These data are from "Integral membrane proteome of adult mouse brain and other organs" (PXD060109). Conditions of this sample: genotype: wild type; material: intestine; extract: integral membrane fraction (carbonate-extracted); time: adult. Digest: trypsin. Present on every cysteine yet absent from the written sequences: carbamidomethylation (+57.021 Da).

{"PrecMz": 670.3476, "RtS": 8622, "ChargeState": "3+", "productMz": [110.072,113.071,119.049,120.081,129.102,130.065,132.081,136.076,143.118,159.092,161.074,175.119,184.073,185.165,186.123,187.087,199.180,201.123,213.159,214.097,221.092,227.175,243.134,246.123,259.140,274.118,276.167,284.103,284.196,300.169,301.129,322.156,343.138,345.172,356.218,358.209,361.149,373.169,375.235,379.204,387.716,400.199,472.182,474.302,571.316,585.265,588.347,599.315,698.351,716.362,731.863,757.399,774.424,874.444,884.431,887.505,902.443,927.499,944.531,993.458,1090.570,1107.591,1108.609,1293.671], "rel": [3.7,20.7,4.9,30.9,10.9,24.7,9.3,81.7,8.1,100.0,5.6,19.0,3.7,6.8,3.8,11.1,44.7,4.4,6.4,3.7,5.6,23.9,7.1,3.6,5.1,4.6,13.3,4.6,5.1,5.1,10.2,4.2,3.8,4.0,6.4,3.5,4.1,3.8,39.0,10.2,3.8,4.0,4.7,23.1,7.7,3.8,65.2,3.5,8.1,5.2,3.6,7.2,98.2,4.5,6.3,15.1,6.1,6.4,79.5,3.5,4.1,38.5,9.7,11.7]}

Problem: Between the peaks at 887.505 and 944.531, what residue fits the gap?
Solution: The spacing comes out at 57.026. That corresponds to glycine (G), residue mass 57.021.

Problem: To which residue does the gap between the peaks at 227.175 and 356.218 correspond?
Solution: Observed 129.043, residue mass 129.043, matched to glutamate (E).

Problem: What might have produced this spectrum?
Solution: LLESSWWYGLWNVVTR - 0.99

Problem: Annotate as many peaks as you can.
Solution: immonium Y 136.076; immonium W 159.092; y1 175.119; a2 199.180; int. VT 201.123; int. YG 221.092; b2 227.175; int. LE 243.134; int. SW-CO 246.123; y2-NH3 259.140; int. SW 274.118; y2 276.167; int. LW 300.169; int. WN 301.129; int. SSW-H2O 343.138; b3 356.218; y3-NH3 358.209; int. SSW 361.149; y3 375.235; y6-NH3++ 379.204; y6++ 387.716; int. WNV 400.199; y4 474.302; y5-NH3 571.316; y5 588.347; b6-H2O 698.351; b6 716.362; y11-NH3++ 731.863; y6-NH3 757.399; y6 774.424; a7 874.444; b7-H2O 884.431; y7 887.505; b7 902.443; y8-NH3 927.499; y8 944.531; y9-NH3 1090.570; y9 1107.591; y10 1293.671

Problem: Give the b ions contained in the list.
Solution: b2, b3, b6 and b7.

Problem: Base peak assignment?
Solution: The ion immonium W gives the peak at m/z 159.092; it corresponds to the immonium ion of tryptophan.